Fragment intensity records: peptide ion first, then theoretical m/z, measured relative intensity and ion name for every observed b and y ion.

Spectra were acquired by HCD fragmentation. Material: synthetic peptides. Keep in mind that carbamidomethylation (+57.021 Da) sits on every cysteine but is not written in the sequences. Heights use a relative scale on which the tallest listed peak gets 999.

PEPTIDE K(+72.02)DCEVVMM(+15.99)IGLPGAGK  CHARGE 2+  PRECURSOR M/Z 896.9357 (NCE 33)
147.113 = 278 y1
204.134 = 121 y2
275.171 = 54 y3
316.150 = 208 b2
332.193 = 66 y4
429.246 = 999 y5
542.330 = 66 y6
599.351 = 161 y7
712.435 = 64 y8
859.471 = 35 y9
990.511 = 81 y10

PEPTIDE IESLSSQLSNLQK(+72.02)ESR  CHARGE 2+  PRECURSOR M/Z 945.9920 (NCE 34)
175.119 = 86 y1
243.134 = 357 b2
262.151 = 223 y2
330.166 = 385 b3
391.194 = 147 y3
443.250 = 22 b4
530.282 = 25 b5
591.310 = 233 y4
719.368 = 232 y5
745.373 = 30 b7
815.420 = 8 b14^2
832.452 = 185 y6
858.457 = 21 b8
945.489 = 235 b9
946.495 = 345 y7
1033.527 = 999 y8
1059.532 = 11 b10
1146.611 = 646 y9
1172.616 = 13 b11
1274.670 = 256 y10
1361.702 = 475 y11
1448.734 = 613 y12
1561.818 = 65 y13
1648.850 = 131 y14
1777.893 = 14 y15

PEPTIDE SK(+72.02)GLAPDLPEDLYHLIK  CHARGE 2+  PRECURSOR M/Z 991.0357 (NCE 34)
147.113 = 74 y1
260.197 = 47 y2
288.155 = 441 b2
345.177 = 999 b3
373.281 = 51 y3
458.261 = 196 b4
510.340 = 173 y4
529.298 = 114 b5
564.308 = 34 y9^2
673.403 = 92 y5
726.890 = 30 y12^2
786.487 = 125 y6
901.514 = 81 y7
1127.609 = 412 y9
1195.584 = 66 b11
1240.694 = 162 y10
1308.668 = 52 b12
1355.721 = 33 y11
1452.773 = 707 y12
1523.810 = 156 y13
1693.916 = 59 y15

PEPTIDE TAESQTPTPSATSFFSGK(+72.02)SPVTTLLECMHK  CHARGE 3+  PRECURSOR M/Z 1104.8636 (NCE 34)
147.113 = 239 y1
173.092 = 999 b2
284.172 = 427 y2
302.135 = 758 b3
389.167 = 287 b4
415.212 = 165 y3
517.225 = 230 b5
566.778 = 59 y9^2
575.243 = 60 y4
618.273 = 460 b6
715.326 = 62 b7
816.373 = 49 b8
913.426 = 50 b9
1031.501 = 56 y8
1369.674 = 99 b26^2
1672.840 = 159 y14

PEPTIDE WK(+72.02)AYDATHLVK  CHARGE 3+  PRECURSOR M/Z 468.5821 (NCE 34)
147.113 = 691 y1
246.181 = 252 y2
248.666 = 137 y4^2
299.190 = 86 y5^2
334.708 = 125 y6^2
359.265 = 324 y3
387.203 = 328 b2
392.222 = 64 y7^2
458.240 = 382 b3
473.753 = 126 y8^2
496.324 = 456 y4
509.272 = 54 y9^2
597.372 = 370 y5
609.330 = 119 y10^2
621.303 = 72 b4
668.409 = 402 y6
736.330 = 87 b5
783.436 = 999 y7
946.499 = 474 y8
1017.536 = 210 y9

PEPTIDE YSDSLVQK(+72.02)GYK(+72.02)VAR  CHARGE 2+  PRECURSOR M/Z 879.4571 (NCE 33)
175.119 = 539 y1
246.156 = 196 y2
251.103 = 110 b2
345.224 = 139 y3
453.162 = 179 b4
545.341 = 192 y4
708.404 = 196 y5
765.425 = 873 y6
965.541 = 440 y7
1093.600 = 999 y8
1192.668 = 578 y9
1305.753 = 159 y10

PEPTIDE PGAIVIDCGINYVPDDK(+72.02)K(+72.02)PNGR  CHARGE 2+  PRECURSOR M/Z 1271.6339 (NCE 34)
155.081 = 195 b2
175.119 = 68 y1
226.119 = 762 b3
232.140 = 31 y2
339.203 = 700 b4
438.271 = 455 b5
443.236 = 443 y4
551.355 = 88 b6
643.352 = 100 y5
666.382 = 120 b7
843.468 = 616 y6
883.434 = 24 b9
958.495 = 440 y7
1073.522 = 33 y8
1170.575 = 999 y9
1269.643 = 165 y10
1432.707 = 105 y11
1546.750 = 233 y12
1716.855 = 95 y14